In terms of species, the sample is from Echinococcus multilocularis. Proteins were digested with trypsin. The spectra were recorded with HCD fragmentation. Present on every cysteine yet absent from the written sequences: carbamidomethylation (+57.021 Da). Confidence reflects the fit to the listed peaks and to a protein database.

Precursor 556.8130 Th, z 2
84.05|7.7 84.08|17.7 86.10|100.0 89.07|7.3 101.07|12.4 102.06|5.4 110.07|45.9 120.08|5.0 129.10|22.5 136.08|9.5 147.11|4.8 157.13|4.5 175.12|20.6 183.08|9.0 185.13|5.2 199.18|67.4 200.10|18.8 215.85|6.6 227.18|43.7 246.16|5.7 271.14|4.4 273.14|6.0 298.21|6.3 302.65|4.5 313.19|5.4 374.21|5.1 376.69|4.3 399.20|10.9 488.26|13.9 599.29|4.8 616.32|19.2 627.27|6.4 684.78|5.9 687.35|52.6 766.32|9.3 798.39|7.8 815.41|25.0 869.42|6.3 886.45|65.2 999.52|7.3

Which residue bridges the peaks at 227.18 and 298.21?
The spacing comes out at 71.03. That corresponds to alanine (A), residue mass 71.04.

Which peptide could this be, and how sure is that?
ILAQAQNQAR (near certain)

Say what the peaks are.
175.12 y1, 246.16 y2, 374.21 y3, 488.26 y4, 616.32 y5, 687.35 y6, 815.41 y7, 886.45 y8, 227.18 b2, 298.21 b3, 599.29 y5-NH3, 798.39 y7-NH3, 869.42 y8-NH3, 199.18 a2, 157.13 int. LA-CO, 185.13 int. LA, 200.10 int. AQ, 271.14 int. AQA, 313.19 int. LAQ, 84.05 imm(Q-NH3), 86.10 imm(L/I), 101.07 imm(Q)

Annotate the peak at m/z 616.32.
mz=616.32; ion=y5; description=the last 5 residues (QNQAR), charge 1+

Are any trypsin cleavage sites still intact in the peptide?
No, none.

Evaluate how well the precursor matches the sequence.
From the calculated m/z, 556.8122, an error of +1.5 ppm follows.